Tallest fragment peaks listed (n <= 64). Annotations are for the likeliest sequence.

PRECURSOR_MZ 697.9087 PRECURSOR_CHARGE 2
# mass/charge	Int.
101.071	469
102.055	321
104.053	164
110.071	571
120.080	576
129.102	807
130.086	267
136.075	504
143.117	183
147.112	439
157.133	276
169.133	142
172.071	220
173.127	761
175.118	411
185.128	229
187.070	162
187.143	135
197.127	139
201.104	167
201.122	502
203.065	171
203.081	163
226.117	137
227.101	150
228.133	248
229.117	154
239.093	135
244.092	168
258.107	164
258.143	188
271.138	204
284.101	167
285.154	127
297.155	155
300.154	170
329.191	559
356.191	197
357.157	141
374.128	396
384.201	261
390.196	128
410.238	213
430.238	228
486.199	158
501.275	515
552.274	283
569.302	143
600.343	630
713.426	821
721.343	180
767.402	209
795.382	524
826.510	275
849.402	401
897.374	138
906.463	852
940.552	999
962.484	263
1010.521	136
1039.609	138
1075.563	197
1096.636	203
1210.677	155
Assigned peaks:
175.118: y1
329.191: y3
430.238: y4
501.275: y5
600.343: y6
713.426: y7
826.510: y8
940.552: y9
1096.636: y11
1210.677: y12
185.128: b2
356.191: b4
569.302: b6
552.274: b6-NH3
157.133: a2
271.138: internal NGV
Plausible peptides:
* LANGVNILVATPGR [99%]
Elemental formula: C61H107N19O18
Mass error: -0.9 ppm
Backbone bonds with an ion: 11 of 13
Protein's organism: Sparus aurata
Measured neutral mass: 1393.803 Da
Order taken from the database: L1-A2, P12-G13

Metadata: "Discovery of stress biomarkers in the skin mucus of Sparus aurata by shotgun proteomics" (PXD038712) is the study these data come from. The sample derives from Sparus aurata. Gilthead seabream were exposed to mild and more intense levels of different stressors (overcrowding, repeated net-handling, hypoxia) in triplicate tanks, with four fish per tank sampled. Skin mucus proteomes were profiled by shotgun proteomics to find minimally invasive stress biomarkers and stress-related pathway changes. Conditions of this sample: material: skin mucus; treatment: hypoxia. The peptides come from proteins digested with trypsin. Measured on Q Exactive.